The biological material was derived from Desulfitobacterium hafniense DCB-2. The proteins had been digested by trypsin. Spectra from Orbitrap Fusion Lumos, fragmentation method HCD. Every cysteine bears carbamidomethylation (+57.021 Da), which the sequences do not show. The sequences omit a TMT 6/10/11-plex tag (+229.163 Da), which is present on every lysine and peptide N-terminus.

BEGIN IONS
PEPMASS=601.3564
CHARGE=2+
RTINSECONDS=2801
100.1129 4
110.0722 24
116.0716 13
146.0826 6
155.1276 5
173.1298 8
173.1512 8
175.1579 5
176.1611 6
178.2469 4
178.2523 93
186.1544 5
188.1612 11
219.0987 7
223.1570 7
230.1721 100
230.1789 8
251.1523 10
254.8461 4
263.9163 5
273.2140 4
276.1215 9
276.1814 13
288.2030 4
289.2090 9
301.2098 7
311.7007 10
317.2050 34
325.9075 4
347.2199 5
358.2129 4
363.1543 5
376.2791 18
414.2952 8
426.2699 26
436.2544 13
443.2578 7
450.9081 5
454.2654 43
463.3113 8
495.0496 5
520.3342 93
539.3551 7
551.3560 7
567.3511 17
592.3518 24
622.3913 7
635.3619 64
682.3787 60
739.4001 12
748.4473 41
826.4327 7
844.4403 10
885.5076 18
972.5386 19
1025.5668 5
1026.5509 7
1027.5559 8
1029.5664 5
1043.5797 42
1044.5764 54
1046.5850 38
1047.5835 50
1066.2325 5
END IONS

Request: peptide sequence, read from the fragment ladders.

In neutral form, the 2+ precursor at m/z 601.3564 has a mass of 1200.698 Da.

The y series is read from the C-terminus and starts from water plus a proton (19.018):
y1 376.2791: +357.2613 = K(+229.16)
y2 463.3113: +87.0322 = S
y3 520.3342: +57.0229 = G
y4 635.3619: +115.0277 = D
y5 748.4473: +113.0854 = L/I
y6 885.5076: +137.0603 = H
From the last y ion up to MH+: 316.20 = S with the terminal +229.16

Beginning at a proton (1.007), read the b ions from the N-terminus:
b1 317.2050: +316.1977 = S with the terminal +229.16
b2 454.2654: +137.0604 = H
b3 567.3511: +113.0857 = L/I
b4 682.3787: +115.0276 = D
b5 739.4001: +57.0214 = G
b6 826.4327: +87.0326 = S
How far from the last b ion to MH+ minus water? 357.26 = K(+229.16)

The peptide that matches is SHLDGSK, with a calculated mass of 1200.687 Da. These steps cannot tell L from I.

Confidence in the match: 99%
Peaks accounted for:
mz,ion
230.17,cleaved tag
520.33,y3
635.36,y4
682.38,b4
454.27,b2
748.45,y5
317.21,b1
426.27,a2
592.35,parent-H2O++
110.07,immonium H
885.51,y6
376.28,y1
567.35,b3
436.25,b2-H2O
739.40,b5
251.15,internal HL
289.21,a1
463.31,y2
223.16,internal HL-CO
443.26,y6++
826.43,b6
539.36,a3